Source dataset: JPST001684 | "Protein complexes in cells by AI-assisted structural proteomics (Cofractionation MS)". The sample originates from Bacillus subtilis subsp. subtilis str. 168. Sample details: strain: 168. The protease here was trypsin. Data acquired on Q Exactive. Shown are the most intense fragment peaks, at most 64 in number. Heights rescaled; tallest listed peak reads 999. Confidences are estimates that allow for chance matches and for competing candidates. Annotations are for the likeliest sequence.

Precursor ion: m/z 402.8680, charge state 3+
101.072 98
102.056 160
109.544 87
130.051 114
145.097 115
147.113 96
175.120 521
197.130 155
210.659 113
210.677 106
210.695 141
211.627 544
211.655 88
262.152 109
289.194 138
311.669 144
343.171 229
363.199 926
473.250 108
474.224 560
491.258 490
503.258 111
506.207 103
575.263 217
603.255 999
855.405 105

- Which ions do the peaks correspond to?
  175.120 = y1 | 262.152 = y2 | 363.199 = y3 | 491.258 = y4 | 343.171 = b3 | 603.255 = b5 | 473.250 = y4-H2O | 575.263 = a5 | 101.072 = immonium Q | 102.056 = immonium E

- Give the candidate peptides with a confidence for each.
  #1 GREMELQTSR (prob. 0.99)

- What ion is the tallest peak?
  The peak at m/z 603.255 comes from b5, that is, the first 5 residues (GREME), charge 1+.

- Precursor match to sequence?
  Calculated m/z: 402.8680; error: -0.1 ppm.

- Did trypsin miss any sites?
  1 left uncut: after R2.